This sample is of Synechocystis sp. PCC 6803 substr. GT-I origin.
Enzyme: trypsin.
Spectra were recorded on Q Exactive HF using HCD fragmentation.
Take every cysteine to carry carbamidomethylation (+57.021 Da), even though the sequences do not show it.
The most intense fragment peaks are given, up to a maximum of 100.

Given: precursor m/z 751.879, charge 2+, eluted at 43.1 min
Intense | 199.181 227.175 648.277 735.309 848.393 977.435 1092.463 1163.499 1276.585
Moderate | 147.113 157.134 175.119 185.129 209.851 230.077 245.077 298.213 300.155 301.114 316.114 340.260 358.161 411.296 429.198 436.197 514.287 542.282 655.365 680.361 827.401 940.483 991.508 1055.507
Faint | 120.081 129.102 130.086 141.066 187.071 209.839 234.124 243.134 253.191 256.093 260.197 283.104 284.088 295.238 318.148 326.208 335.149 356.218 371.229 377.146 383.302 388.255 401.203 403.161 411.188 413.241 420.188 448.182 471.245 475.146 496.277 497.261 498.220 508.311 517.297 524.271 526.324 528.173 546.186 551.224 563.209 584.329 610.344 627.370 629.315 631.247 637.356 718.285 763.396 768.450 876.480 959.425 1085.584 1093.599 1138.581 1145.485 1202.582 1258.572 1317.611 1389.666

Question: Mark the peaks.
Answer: 227.175 is b_2; 735.309 is y_6; 199.181 is a_2; 1276.585 is y_11; 1163.499 is y_10; 1092.463 is y_9; 648.277 is y_5; 848.393 is y_7; 977.435 is y_8; 340.260 is b_3; 436.197 is y_3; 429.198 is int(LADE); 655.365 is b_6; 300.155 is int(LAD); 298.213 is int(ILA); 185.129 is int(LA); 358.161 is int(DEI); 157.134 is int(LA-CO); 245.077 is int(DE); 316.114 is int(ADE); 175.119 is y_1; 411.296 is b_4; 631.247 is y_5-NH3; 187.071 is int(AD); 959.425 is y_8-H2O; 526.324 is b_5; 413.241 is int(ILAD); 627.370 is a_6; 718.285 is y_6-NH3; 551.224 is y_4; 1145.485 is y_10-H2O; 243.134 is int(EI); 637.356 is b_6-H2O; 335.149 is y_2; 383.302 is a_4; 1258.572 is y_11-H2O; 1389.666 is y_12; 768.450 is b_7; 508.311 is b_5-H2O

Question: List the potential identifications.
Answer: IILADEISPDTCR (confidence 0.99)

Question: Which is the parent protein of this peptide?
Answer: Phosphoribosylaminoimidazole-succinocarboxamide synthase (purC, P73471), residues 201 to 213.